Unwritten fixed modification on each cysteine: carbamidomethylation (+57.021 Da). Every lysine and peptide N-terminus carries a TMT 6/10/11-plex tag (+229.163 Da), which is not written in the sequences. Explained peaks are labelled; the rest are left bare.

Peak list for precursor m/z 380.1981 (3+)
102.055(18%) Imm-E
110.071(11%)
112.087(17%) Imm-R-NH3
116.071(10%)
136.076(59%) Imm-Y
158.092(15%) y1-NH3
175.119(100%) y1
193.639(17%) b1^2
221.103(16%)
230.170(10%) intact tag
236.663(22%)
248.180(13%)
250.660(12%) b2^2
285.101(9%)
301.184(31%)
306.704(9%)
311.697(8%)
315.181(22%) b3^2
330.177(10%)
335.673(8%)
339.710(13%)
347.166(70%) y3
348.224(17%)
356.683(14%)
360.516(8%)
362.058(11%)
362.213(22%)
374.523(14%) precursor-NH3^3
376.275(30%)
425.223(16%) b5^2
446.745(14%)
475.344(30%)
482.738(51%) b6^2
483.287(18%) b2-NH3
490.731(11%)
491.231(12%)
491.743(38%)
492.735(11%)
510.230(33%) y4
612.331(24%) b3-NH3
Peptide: RNEYGDR (confidence 99%)
PTMs: only the fixed ones
Chemical formula: C44[13C]4H76N15[15N]O16
Error: -0.4 ppm
Neutral mass: 1137.572 Da

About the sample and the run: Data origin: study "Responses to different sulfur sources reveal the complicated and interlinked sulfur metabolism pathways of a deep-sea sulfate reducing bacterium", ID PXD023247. The sample was taken from Oceanidesulfovibrio marinus. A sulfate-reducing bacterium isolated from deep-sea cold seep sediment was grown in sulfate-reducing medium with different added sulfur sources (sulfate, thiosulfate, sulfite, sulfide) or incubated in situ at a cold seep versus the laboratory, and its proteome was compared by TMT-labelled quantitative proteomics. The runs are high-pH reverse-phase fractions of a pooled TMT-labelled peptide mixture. Sample conditions: run type: fraction series; strain: CS1; material: cells. Proteins were subjected to digestion with trypsin. MS instrument: Q Exactive Plus | fragmentation: HCD.